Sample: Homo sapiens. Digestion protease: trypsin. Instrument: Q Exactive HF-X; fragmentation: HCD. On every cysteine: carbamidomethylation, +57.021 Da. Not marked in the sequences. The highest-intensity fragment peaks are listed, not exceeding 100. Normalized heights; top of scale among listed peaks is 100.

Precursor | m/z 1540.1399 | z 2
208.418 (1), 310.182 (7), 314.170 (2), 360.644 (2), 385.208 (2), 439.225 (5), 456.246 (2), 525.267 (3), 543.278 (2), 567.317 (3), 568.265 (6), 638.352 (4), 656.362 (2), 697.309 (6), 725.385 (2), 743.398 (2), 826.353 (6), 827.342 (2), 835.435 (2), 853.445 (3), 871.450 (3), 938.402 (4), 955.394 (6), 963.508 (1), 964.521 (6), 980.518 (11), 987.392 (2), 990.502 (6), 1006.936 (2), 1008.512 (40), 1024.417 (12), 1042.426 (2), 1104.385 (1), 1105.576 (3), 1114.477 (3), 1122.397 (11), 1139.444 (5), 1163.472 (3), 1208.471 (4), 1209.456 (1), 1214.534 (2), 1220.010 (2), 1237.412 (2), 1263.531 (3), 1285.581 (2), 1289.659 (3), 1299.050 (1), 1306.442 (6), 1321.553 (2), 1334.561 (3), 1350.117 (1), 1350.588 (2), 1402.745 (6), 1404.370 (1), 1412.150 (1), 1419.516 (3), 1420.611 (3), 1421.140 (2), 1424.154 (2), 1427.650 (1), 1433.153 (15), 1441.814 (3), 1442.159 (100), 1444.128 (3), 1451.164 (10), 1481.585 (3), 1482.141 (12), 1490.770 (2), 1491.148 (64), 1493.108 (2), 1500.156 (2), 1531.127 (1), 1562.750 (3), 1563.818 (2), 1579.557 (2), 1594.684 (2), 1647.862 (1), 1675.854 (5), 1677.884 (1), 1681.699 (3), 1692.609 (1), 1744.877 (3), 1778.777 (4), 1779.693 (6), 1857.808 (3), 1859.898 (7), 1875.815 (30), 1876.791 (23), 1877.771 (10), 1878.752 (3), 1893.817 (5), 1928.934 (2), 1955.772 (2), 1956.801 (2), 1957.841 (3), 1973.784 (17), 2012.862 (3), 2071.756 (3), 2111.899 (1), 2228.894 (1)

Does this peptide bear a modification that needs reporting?
Yes, this peptide has phosphorylation on S17, phosphorylation on S19 and a heavy SILAC label on R26.

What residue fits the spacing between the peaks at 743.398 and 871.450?
A difference of 128.052 is observed; it matches glutamine (Q), residue mass 128.059.

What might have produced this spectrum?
{"ALEAASLSQHPPSLCIS[Phospho]DS[Phospho]EEEEEER[Label:13C(6)]": "almost certain"}

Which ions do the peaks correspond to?
m/z 310.182: y2
m/z 439.225: y3
m/z 568.265: y4
m/z 697.309: y5
m/z 826.353: y6
m/z 955.394: y7
m/z 1122.397: y8
m/z 1237.412: y9
m/z 2071.756: y16
m/z 314.170: b3
m/z 385.208: b4
m/z 456.246: b5
m/z 543.278: b6
m/z 656.362: b7
m/z 743.398: b8
m/z 871.450: b9
m/z 1008.512: b10
m/z 1105.576: b11
m/z 1289.659: b13
m/z 1402.745: b14
m/z 1562.750: b15
m/z 1675.854: b16
m/z 1024.417: y8-H3PO4
m/z 1104.385: y8-H2O
m/z 1139.444: y9-H3PO4
m/z 1306.442: y10-H3PO4
m/z 1419.516: y11-H3PO4
m/z 1579.557: y12-H3PO4
m/z 1779.693: y14-H3PO4
m/z 1973.784: y16-H3PO4
m/z 987.392: y16-H3PO4(2+)
m/z 1163.472: y19-H3PO4(2+)
m/z 1220.010: y20-H3PO4(2+)
m/z 1263.531: y21-H3PO4(2+)
m/z 1299.050: y22-H3PO4(2+)
m/z 1334.561: y23-H3PO4(2+)
m/z 525.267: b6-H2O
m/z 638.352: b7-H2O
m/z 725.385: b8-H2O
m/z 853.445: b9-H2O
m/z 990.502: b10-H2O
m/z 1744.877: b17-H3PO4
m/z 1859.898: b18-H3PO4
m/z 980.518: a10
m/z 1647.862: a16
m/z 1491.148: parent-H3PO4(2+)
m/z 1531.127: parent-H2O(2+)

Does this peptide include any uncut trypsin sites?
Missed sites: 0.

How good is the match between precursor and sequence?
The theoretical value, m/z 1540.1328, yields a relative error of +4.6 ppm.